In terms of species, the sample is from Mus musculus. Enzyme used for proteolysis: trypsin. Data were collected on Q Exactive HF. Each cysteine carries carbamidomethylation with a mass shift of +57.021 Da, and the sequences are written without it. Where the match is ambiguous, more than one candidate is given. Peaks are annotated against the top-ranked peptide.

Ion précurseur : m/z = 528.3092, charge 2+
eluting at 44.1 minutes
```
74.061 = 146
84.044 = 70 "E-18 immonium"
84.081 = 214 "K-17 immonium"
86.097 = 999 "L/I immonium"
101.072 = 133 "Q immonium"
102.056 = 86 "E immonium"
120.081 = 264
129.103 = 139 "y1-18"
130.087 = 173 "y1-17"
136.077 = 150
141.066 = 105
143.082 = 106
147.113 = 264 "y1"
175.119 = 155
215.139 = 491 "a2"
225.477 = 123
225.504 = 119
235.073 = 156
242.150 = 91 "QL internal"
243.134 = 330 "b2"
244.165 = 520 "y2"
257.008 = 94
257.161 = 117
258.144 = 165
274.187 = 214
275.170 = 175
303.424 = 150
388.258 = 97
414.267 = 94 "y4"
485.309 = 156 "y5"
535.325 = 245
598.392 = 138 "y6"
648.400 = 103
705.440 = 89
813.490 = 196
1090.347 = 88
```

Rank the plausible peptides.
LESQLAGIPK
Confidence in the match: near certain

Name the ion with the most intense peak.
The ion at m/z 86.097 is L/I immonium, corresponding to the immonium ion of leucine or isoleucine.

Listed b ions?
b2.

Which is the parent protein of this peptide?
ATP-binding cassette sub-family D member 2 (Abcd2, Q61285), residues 704 to 713.